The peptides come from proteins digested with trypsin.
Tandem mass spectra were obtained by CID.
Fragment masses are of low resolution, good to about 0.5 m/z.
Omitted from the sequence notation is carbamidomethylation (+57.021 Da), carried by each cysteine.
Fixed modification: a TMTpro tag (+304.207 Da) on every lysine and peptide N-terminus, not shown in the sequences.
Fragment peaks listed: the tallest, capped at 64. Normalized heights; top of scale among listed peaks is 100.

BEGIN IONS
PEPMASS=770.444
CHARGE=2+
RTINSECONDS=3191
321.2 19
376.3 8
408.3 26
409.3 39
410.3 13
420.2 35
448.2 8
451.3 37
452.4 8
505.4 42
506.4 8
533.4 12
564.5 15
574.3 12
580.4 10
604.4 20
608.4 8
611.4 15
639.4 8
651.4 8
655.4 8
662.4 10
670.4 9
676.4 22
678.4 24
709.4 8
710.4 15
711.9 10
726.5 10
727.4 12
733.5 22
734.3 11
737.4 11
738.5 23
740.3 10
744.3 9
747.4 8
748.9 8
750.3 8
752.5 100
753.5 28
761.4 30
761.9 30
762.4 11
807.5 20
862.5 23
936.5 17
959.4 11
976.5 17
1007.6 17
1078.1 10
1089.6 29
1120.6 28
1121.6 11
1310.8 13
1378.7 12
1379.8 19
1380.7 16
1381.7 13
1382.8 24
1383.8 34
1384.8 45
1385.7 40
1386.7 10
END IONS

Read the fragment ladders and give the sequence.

Taking the precursor at m/z 770.444 with its charge of 2+, we get a neutral mass of 1538.873 Da.

y-ion ladder, read starting at the C-terminus, from H2O plus a proton (19.018):
y1 451.3: +432.3 = K(+304.21)
y2 564.5: +113.2 = L/I
y3 678.4: +113.9 = N
y4 807.5: +129.1 = E
y5 936.5: +129.0 = E
y6 1007.6: +71.1 = A
y7 1120.6: +113.0 = L/I
Delta (MH+ - last y): 419.3 = D with the terminal +304.21

The b ions, taken from the N-terminus, build up from a proton (1.007):
b1 420.2: +419.2 = D with the terminal +304.21
b2 533.4: +113.2 = L/I
b3 604.4: +71.0 = A
b4 733.5: +129.1 = E
b5 862.5: +129.0 = E
b6 976.5: +114.0 = N
b7 1089.6: +113.1 = L/I
Final b -> MH+ less water: 432.3 = K(+304.21)

The peptide that matches is DLAEENLK, with a calculated mass of 1538.880 Da. Caveat: nothing in these steps tells L from I.

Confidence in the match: confident
Identified fragments: b1 = 420.2 | y1 = 451.3 | y1 M+1 = 452.4 | a2 = 505.4 | b2 = 533.4 | y2 = 564.5 | b3 = 604.4 | y3 = 678.4 | b4 = 733.5 | b4 M+1 = 734.3 | prec-H2O++ = 761.4 | y4 = 807.5 | b5 = 862.5 | y5 = 936.5 | b6-NH3 = 959.4 | b6 = 976.5 | y6 = 1007.6 | b7 = 1089.6 | y7 = 1120.6 | y7 M+1 = 1121.6